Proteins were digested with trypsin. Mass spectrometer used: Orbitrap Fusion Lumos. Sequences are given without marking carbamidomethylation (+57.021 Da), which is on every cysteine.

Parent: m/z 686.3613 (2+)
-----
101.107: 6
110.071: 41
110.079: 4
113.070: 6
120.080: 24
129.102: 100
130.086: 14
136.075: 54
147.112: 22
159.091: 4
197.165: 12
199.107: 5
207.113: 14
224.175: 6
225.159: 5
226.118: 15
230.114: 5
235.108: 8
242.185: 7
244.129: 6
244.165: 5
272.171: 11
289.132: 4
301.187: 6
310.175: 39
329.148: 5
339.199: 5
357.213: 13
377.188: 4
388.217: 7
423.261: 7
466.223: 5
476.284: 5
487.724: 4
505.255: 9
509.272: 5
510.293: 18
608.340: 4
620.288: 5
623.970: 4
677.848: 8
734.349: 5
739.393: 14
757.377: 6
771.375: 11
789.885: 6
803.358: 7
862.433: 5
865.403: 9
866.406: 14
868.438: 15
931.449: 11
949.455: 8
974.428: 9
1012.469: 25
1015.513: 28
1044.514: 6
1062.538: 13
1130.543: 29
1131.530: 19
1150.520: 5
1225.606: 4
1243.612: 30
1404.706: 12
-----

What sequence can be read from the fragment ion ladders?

Precursor neutral mass is 1370.708 Da (m/z 686.3613, charge state 2+).

y ions read from the C-terminal end; the starting point is water plus a proton (19.018):
y1 147.112: +128.094 = K
y2 310.175: +163.063 = Y
y3 423.261: +113.086 = L/I
y4 510.293: +87.032 = S
y6 739.393: +229.100 = a gap consistent with Q + T
y7 868.438: +129.045 = E
y8 1015.513: +147.075 = F
y9 1130.543: +115.030 = D
y10 1243.612: +113.069 = L/I
Step from the last y ion to MH+: 128.10 = K

b ions read from the N-terminal end; the starting point is a proton (1.007):
b2 242.185: +241.178 = a gap consistent with K + L/I
b3 357.213: +115.028 = D
b ion 862.433: +505.220 = a gap, left open
b ion 949.455: +87.022 = S
b ion 1062.538: +113.083 = L/I
b ion 1225.606: +163.068 = Y
From the last b ion to the whole peptide (MH+, less water): 128.10 = K

Reading, N- to C-terminus: KLDFE[229.100]SLYK (unresolved stretches are given as masses). L stands for leucine or isoleucine, which have the same mass.

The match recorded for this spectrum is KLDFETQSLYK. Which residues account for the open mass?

229.100: TQ, 229.106 by calculation
Total: 1370.708 Da calculated, 1370.708 Da from the precursor.

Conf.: confident, 99%
Marked peaks: [(101.11, "a1"), (120.08, "Imm-F"), (129.10, "y1-H2O"), (130.09, "y1-NH3"), (136.08, "Imm-Y"), (147.11, "y1"), (224.18, "b2-H2O"), (225.16, "b2-NH3"), (230.11, "int. TQ"), (242.19, "b2"), (310.18, "y2"), (339.20, "b3-H2O"), (357.21, "b3"), (423.26, "y3"), (466.22, "b8-H2O++"), (510.29, "y4"), (677.85, "prec-NH3++"), (739.39, "y6"), (862.43, "b7"), (868.44, "y7"), (931.45, "b8-H2O"), (949.46, "b8"), (1015.51, "y8"), (1062.54, "b9"), (1130.54, "y9"), (1225.61, "b10"), (1243.61, "y10")]